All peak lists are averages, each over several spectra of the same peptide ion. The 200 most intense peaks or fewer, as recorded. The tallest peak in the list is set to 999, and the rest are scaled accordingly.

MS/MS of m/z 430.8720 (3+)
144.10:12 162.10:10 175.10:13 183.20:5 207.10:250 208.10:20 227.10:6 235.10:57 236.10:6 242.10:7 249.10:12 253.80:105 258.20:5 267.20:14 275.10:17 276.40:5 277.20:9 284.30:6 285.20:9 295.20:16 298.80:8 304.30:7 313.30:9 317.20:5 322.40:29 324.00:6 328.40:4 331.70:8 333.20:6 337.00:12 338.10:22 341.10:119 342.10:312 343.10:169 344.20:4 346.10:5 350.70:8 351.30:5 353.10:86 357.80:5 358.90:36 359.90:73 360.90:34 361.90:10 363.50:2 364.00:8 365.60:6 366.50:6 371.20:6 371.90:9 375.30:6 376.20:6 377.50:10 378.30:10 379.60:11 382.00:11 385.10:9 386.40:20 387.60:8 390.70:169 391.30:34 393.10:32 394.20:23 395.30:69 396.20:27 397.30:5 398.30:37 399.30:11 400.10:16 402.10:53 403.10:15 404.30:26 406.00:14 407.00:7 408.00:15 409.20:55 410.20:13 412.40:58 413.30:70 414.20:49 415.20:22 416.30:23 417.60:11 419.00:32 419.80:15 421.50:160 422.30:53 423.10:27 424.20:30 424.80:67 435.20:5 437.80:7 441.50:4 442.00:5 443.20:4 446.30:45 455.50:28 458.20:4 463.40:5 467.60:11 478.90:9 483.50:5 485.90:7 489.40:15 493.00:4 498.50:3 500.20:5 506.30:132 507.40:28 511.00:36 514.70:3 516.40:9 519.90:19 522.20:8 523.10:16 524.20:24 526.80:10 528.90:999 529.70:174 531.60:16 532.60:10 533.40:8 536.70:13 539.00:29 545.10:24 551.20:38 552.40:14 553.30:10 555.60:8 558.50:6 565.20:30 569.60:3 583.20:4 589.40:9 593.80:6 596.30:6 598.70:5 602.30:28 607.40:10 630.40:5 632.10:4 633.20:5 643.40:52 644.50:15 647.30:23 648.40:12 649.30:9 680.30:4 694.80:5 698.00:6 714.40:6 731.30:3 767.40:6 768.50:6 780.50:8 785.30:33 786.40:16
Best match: SFFEHHPAYR [0.99]
Mods: none
Theoretical neutral mass: 1289.5942 Da
Bond coverage: 7 of 9
Source protein: Dynamin-related protein dnm1 (dnm1, Q09748)
Residues the ladder does not order: F3-E4, Y9-R10
Peak assignments: 207.10 -> a2 | 235.10 -> b2 | 253.80 -> y4++ | 322.40 -> y5++ | 338.10 -> y2 | 353.10 -> y8+++ | 390.70 -> y6++ | 409.20 -> y3 | 410.20 -> y3 13C | 506.30 -> y4 | 507.40 -> y4 13C | 528.90 -> y8++ | 602.30 -> y9++ | 643.40 -> y5 | 644.50 -> y5 13C | 785.30 -> b6 | 786.40 -> b6 13C

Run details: The sample was prepared from Schizosaccharomyces pombe. The experiment used CID for fragmentation. Fragments were measured at unit resolution, so match them within 0.5 m/z.